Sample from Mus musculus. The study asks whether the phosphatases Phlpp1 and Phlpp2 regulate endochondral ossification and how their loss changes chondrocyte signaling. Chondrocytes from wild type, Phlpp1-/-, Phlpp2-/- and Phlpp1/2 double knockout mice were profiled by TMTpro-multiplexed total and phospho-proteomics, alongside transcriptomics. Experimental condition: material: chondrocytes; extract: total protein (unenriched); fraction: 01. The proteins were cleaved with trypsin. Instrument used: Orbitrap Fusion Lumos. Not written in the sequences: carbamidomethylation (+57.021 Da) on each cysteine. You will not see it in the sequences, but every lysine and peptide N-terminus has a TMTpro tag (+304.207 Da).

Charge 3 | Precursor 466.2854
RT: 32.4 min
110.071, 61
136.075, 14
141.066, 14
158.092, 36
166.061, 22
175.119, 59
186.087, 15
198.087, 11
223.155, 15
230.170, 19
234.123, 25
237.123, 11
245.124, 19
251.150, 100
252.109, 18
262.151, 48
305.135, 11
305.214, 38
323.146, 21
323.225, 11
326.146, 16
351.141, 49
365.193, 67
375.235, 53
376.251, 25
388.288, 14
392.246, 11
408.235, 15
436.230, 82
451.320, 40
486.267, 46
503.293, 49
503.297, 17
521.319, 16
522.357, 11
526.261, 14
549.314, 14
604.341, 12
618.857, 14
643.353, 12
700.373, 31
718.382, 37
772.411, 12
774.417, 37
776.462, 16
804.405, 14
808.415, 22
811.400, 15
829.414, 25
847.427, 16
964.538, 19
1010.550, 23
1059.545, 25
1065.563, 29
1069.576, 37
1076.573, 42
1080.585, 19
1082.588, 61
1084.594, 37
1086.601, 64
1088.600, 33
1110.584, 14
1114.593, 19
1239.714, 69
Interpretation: AVRDEAK
Posterior probability: 60%
Lower-ranked matches: SKVPDSR (5%)
The fragments do not clearly separate these candidates.
Fragment annotation under the best match:
110.071, 61 <unassigned>
136.075, 14 <unassigned>
141.066, 14 <unassigned>
158.092, 36 <unassigned>
166.061, 22 <unassigned>
175.119, 59 <unassigned>
186.087, 15 <unassigned>
198.087, 11 <unassigned>
223.155, 15 <unassigned>
230.170, 19 <unassigned>
234.123, 25 <unassigned>
237.123, 11 <unassigned>
245.124, 19 <unassigned>
251.150, 100 <unassigned>
252.109, 18 <unassigned>
262.151, 48 <unassigned>
305.135, 11 <unassigned>
305.214, 38 <whole tag>
323.146, 21 <unassigned>
323.225, 11 <unassigned>
326.146, 16 <unassigned>
351.141, 49 <unassigned>
365.193, 67 <unassigned>
375.235, 53 <unassigned>
376.251, 25 <b1>
388.288, 14 <unassigned>
392.246, 11 <unassigned>
408.235, 15 <unassigned>
436.230, 82 <unassigned>
451.320, 40 <y1>
486.267, 46 <unassigned>
503.293, 49 <unassigned>
503.297, 17 <unassigned>
521.319, 16 <unassigned>
522.357, 11 <y2>
526.261, 14 <unassigned>
549.314, 14 <unassigned>
604.341, 12 <unassigned>
618.857, 14 <unassigned>
643.353, 12 <unassigned>
700.373, 31 <unassigned>
718.382, 37 <unassigned>
772.411, 12 <unassigned>
774.417, 37 <unassigned>
776.462, 16 <unassigned>
804.405, 14 <unassigned>
808.415, 22 <unassigned>
811.400, 15 <unassigned>
829.414, 25 <unassigned>
847.427, 16 <unassigned>
964.538, 19 <unassigned>
1010.550, 23 <unassigned>
1059.545, 25 <unassigned>
1065.563, 29 <unassigned>
1069.576, 37 <unassigned>
1076.573, 42 <unassigned>
1080.585, 19 <unassigned>
1082.588, 61 <unassigned>
1084.594, 37 <unassigned>
1086.601, 64 <unassigned>
1088.600, 33 <unassigned>
1110.584, 14 <unassigned>
1114.593, 19 <unassigned>
1239.714, 69 <unassigned>